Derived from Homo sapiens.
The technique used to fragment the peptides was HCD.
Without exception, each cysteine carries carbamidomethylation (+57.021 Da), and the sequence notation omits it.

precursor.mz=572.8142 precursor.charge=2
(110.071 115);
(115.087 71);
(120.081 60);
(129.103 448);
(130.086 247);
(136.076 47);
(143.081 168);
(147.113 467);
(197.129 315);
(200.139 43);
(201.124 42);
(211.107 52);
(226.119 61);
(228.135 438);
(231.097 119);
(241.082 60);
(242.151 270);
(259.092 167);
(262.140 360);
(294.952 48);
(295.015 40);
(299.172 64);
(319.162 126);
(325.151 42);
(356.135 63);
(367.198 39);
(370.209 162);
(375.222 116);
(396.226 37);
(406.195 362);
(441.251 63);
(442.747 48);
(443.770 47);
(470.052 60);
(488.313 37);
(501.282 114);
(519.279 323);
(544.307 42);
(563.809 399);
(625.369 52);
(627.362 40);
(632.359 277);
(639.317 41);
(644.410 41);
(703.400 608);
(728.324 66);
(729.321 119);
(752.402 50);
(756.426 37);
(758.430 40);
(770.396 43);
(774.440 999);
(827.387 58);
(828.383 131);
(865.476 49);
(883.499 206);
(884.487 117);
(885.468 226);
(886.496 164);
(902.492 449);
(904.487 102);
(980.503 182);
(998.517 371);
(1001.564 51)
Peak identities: 147.11 = y1; 262.14 = y2; 319.16 = y3; 406.20 = y4; 519.28 = y5; 632.36 = y6; 703.40 = y7; 774.44 = y8; 902.49 = y9; 1001.56 = y10; 501.28 = y10^2; 143.08 = b2; 242.15 = b3; 370.21 = b4; 441.25 = b5; 625.37 = b7; 129.10 = y1-H2O; 130.09 = y1-NH3; 756.43 = y8-H2O; 884.49 = y9-H2O; 885.47 = y9-NH3; 442.75 = y9-H2O^2; 865.48 = b10-NH3; 980.50 = b11-NH3; 115.09 = a2; 563.81 = precursor-NH3^2; 200.14 = internal-VQ-CO; 201.12 = internal-LS; 228.14 = internal-VQ; 299.17 = internal-AVQ
Shortlist:
* AAVQAAILSGDK selected as M+1 - 0.90
Formula: C49H86N14O17 | Calculated monoisotopic mass: 1142.6295 Da | Bond coverage: 10 of 11 | Taxon: Homo sapiens | Residues whose order the peaks leave open: none